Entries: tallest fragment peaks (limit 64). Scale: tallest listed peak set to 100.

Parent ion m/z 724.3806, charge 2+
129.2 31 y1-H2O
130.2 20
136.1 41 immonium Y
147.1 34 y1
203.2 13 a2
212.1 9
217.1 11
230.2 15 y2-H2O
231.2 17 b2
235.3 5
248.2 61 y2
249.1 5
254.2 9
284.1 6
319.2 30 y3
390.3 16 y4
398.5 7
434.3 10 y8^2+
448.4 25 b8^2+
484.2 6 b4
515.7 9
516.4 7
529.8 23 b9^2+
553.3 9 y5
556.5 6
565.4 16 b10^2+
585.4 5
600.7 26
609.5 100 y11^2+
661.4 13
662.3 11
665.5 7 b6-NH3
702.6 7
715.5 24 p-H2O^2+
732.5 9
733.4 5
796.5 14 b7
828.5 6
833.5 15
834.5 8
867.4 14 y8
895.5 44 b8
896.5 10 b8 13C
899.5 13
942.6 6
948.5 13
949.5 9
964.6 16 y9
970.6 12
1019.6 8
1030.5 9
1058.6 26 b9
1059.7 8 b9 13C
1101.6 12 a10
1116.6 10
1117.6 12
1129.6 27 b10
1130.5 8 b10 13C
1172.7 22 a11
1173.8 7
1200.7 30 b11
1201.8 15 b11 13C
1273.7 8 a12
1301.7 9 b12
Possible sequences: {"TEPRPTNVYAATK": 0.99}
Error: -0.0 ppm | Share of listed intensity explained: 71% | Precursor neutral mass: 1446.747 Da | Residues whose order the peaks leave open: T1-E2, P3-R4, T6-N7

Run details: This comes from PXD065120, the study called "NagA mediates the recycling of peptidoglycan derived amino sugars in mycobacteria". The sample was taken from Mycolicibacterium smegmatis. Digestion: trypsin. Tandem mass spectra were obtained on Orbitrap Fusion. Fragments were measured at unit resolution, so match them within 0.5 m/z.